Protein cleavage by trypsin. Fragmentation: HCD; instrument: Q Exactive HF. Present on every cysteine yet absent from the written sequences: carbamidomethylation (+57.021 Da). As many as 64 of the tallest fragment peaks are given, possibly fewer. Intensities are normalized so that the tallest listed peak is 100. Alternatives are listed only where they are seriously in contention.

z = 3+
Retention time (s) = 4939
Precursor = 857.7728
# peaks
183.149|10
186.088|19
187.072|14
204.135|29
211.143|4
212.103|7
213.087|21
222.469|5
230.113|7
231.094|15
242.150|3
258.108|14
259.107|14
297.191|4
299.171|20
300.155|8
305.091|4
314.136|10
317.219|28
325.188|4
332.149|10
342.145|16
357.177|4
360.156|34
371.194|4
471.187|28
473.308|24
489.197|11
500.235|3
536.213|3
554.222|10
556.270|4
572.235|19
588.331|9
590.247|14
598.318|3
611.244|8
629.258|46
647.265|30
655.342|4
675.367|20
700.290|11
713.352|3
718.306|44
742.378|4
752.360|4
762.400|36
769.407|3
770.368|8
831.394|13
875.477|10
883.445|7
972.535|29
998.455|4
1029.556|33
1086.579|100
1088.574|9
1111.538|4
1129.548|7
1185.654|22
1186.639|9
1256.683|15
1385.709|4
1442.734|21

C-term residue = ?
The residue is lysine (K).

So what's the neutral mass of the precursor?
(m/z − 1.00728) × 3 = 2570.297 Da.

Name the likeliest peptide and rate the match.
(-17.03)-QFTETGAIGQIGEAVGGPLSSDGVIGK, very strong

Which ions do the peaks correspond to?
183.149 internal PL-CO
186.088 internal GQ
187.072 internal GE
204.135 y2+
211.143 internal PL
212.103 internal GGP
230.113 internal TGA
242.150 internal QI
258.108 internal GEA
259.107 b2+
299.171 internal IGQ
300.155 internal IGE
317.219 y3+
325.188 internal GGPL
342.145 b3-H2O+
357.177 internal GEAV
360.156 b3+
371.194 internal IGEA
471.187 b4-H2O+
473.308 y5+
489.197 b4+
500.235 internal PLSSD
572.235 b5-H2O+
588.331 y6+
590.247 b5+
629.258 b6-H2O+
647.265 b6+
675.367 y7+
700.290 b7-H2O+
713.352 y16-NH3++
718.306 b7+
762.400 y8+
769.407 y17-H2O++
831.394 b8+
875.477 y9+
972.535 y10+
998.455 b10-H2O+
1029.556 y11+
1086.579 y12+
1111.538 b11-H2O+
1129.548 b11+
1185.654 y13+
1256.683 y14+
1385.709 y15+
1442.734 y16+